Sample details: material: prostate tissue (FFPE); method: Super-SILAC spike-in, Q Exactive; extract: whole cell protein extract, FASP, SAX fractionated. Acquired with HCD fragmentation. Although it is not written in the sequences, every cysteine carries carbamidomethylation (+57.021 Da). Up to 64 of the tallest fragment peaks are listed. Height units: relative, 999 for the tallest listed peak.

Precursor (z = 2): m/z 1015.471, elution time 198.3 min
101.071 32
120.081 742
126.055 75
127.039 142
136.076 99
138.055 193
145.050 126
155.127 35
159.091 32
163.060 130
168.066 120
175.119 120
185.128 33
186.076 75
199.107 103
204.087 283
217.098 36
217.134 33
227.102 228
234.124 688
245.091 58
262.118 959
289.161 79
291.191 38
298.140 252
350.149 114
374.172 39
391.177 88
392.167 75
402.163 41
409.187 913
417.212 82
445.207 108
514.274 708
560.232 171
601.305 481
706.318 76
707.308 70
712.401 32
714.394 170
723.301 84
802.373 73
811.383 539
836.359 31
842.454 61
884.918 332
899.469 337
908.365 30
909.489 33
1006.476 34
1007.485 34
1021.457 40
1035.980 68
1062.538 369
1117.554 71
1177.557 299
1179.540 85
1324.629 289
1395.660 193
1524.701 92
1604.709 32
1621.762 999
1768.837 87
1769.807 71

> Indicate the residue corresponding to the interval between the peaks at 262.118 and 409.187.
The residue matching the gap of 147.069 is phenylalanine (F), residue mass 147.068.

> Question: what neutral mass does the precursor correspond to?
A neutral mass of 2028.927 Da follows from (m/z − 1.00728) × 2.

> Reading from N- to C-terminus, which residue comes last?
The residue is arginine (R).

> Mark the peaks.
175.119 y(1) | 289.161 y(2) | 514.274 y(4) | 601.305 y(5) | 714.394 y(6) | 842.454 y(7) | 899.469 y(8) | 1062.538 y(9) | 1177.557 y(10) | 1324.629 y(11) | 1395.660 y(12) | 1524.701 y(13) | 1621.762 y(14) | 811.383 y(14)^2+ | 1768.837 y(15) | 884.918 y(15)^2+ | 262.118 b(2) | 409.187 b(3) | 706.318 b(6) | 802.373 y(14)-H2O^2+ | 245.091 b(2)-NH3 | 391.177 b(3)-H2O | 836.359 b(7)-NH3 | 234.124 a(2) | 1006.476 precursor-H2O^2+ | 199.107 internal PE-CO | 227.102 internal PE | 298.140 internal PEA | 374.172 internal FPE | 445.207 internal FPEA | 560.232 internal PEAFD | 723.301 internal PEAFDY | 101.071 immonium Q | 120.081 immonium F | 136.076 immonium Y

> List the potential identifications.
- NFFPEAFDYGQLSPQNR (high)

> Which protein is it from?
Smoothelin (SMTN, P53814), residues 840 to 856.